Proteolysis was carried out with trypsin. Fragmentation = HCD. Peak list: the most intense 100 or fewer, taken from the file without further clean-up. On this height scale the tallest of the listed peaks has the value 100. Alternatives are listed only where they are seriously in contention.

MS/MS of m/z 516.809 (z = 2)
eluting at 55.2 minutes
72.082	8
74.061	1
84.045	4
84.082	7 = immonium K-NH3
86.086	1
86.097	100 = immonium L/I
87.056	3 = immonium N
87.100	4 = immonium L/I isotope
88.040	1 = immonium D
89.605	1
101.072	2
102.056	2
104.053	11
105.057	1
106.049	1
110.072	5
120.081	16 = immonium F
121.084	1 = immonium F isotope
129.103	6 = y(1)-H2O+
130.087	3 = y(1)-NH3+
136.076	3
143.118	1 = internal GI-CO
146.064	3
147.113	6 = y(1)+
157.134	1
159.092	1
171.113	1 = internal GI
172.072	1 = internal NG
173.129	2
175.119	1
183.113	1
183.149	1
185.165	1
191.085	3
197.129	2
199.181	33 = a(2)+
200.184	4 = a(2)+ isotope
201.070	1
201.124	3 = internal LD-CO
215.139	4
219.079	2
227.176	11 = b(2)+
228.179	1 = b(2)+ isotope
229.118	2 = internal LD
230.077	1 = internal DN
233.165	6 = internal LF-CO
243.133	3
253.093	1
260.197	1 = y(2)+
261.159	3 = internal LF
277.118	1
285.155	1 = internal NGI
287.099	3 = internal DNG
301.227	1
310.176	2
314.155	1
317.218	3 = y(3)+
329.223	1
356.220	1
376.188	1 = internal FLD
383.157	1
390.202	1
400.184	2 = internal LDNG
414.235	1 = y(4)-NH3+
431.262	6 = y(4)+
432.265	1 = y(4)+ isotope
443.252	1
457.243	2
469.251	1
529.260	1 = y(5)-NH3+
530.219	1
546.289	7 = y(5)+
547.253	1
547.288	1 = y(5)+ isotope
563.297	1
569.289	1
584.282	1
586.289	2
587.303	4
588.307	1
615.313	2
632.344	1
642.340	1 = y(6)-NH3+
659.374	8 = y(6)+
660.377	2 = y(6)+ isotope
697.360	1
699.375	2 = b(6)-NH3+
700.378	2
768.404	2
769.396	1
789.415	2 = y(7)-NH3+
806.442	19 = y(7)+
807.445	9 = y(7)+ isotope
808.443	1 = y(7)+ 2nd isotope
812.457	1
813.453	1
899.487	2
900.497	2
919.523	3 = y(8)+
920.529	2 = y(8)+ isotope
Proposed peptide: LLFLDNGIK
Certainty: 0.99
Mods: none
Formula: C49H81N11O13
Explained intensity: 74%
Bond coverage: 8 of 8
Measured neutral mass: 1031.603 Da
Probable second peptide in the scan: KLETDINQLEIALDHANK (4+), giving y(4)+ (469.251); y(5)+ (584.282); b(5)+ (587.303); y(6)+ (697.360); y(7)+ (768.404)